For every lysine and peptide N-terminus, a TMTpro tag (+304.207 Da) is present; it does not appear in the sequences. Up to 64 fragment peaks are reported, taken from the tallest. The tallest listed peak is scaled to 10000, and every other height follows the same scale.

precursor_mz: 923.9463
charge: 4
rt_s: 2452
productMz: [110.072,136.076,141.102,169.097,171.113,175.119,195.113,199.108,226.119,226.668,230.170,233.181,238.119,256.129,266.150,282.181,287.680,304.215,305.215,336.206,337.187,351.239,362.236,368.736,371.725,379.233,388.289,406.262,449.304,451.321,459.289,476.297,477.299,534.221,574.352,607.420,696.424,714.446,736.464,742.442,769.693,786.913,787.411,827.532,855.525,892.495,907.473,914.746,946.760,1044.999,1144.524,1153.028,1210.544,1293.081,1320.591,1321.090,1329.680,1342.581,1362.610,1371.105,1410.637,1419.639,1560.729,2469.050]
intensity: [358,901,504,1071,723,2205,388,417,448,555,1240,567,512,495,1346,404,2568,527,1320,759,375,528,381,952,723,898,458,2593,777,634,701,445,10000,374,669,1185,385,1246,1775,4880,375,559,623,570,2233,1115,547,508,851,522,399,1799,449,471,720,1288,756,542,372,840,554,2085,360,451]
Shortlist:
- TAPPALPTGYDSEEEEESRPMSYDEKR - confident, 99%
Modified residues: only the fixed ones
Monoisotopic mass: 3691.7809 Da
Source protein: Bromodomain-containing protein 2 (BRD2, P25440)
Neutral mass: 3691.756 Da
Peak assignments: {"136.08": "Imm-Y", "141.10": "int. AP-CO", "169.10": "int. AP", "171.11": "int. PT-CO", "175.12": "y1", "195.11": "int. PP", "199.11": "int. PT", "238.12": "int. PTG-H2O", "256.13": "int. PTG", "266.15": "int. APP", "282.18": "int. PAL", "304.22": "y2++", "305.22": "intact tag", "337.19": "int. APPA", "368.74": "y3++", "379.23": "int. PPAL", "406.26": "b1", "449.30": "a2", "459.29": "b2-H2O", "477.30": "b2", "534.22": "int. PTGYD", "574.35": "b3", "607.42": "y2", "714.45": "a5", "736.46": "y3", "742.44": "b5", "786.91": "y10++", "787.41": "y10++ isotope", "827.53": "a6", "855.53": "b6", "946.76": "y21+++", "1045.00": "y14++", "1144.52": "y16-NH3++", "1153.03": "y16++", "1210.54": "y17++", "1320.59": "y19++", "1321.09": "y19++ isotope", "1329.68": "y8", "1362.61": "y20-NH3++", "1371.11": "y20++", "1410.64": "y21-H2O++", "1419.64": "y21++"}

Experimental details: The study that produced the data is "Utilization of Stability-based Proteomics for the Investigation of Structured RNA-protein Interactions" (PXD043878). Source organism: Homo sapiens. Proteins were subjected to digestion with trypsin. Fragmentation was carried out by HCD, with Orbitrap Exploris 480 as the instrument.